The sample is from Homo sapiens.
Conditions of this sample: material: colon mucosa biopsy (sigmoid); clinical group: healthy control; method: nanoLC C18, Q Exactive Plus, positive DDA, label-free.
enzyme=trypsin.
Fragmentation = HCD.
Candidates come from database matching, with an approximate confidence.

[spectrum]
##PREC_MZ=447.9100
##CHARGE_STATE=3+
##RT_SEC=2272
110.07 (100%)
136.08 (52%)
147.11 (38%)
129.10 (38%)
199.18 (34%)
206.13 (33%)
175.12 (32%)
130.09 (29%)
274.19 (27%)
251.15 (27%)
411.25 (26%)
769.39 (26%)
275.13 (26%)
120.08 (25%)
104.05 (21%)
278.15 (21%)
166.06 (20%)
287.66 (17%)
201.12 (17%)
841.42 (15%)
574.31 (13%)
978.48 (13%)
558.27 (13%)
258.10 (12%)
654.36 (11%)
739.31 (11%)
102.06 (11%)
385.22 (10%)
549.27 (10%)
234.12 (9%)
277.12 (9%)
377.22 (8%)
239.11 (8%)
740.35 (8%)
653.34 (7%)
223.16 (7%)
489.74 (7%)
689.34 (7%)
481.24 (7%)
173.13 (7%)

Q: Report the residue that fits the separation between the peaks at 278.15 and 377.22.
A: The match is valine (V): gap 99.07, residue mass 99.07.

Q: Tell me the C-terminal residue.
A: Lysine (K).

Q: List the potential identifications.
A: IIHHTSFEVMK - 0.90

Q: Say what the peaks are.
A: imm(E) (102.06), imm(M) (104.05), imm(H) (110.07), imm(F) (120.08), y1-H2O+ (129.10), y1-NH3+ (130.09), y1+ (147.11), a2+ (199.18), HT internal (239.11), b4++ (251.15), HH internal (275.13), FE internal (277.12), y2+ (278.15), y3+ (377.22), y8-NH3++ (481.24), y8++ (489.74), y9-H2O++ (549.27), y9++ (558.27), y5+ (653.34), y7+ (841.42), y8+ (978.48)
Likely also present: DLRPATDYHVR [z=3] - y1+ (175.12), y2+ (274.19), b3+ (385.22), y3+ (411.25), y4+ (574.31), b6+ (654.36), y5+ (689.34), b7+ (769.39)